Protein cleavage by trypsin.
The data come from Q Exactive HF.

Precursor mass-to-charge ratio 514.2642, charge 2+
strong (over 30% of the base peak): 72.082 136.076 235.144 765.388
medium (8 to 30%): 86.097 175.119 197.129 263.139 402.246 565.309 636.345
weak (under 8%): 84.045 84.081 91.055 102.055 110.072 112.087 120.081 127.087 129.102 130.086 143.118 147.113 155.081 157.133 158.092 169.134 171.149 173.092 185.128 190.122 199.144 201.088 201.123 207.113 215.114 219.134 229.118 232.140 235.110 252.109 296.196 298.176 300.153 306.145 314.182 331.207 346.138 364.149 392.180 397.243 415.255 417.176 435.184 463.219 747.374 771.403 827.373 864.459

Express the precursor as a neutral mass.
First m/z − 1.00728, then × 2: 1026.514 Da.

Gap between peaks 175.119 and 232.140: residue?
Gap: 57.021 | Match: glycine (G) | Residue mass: 57.021

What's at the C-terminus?
The residue is arginine (R).

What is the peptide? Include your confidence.
YVEAYAVGR, 0.99

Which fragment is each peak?
y1 175.119, y2 232.140, y3 331.207, y4 402.246, y5 565.309, y6 636.345, y7 765.388, y8 864.459, b2 263.139, b3 392.180, b4 463.219, y1-NH3 158.092, y2-NH3 215.114, y3-NH3 314.182, y7-H2O 747.374, a2 235.144, int EA-CO 173.092, int EA 201.088, int VE-CO 201.123, int VE 229.118, int VEA 300.153, int AYA 306.145, int EAY-H2O 346.138, int EAY 364.149, int EAYA 435.184, immonium V 72.082, immonium E-H2O 84.045, immonium E 102.055, immonium R-NH3 112.087, immonium Y 136.076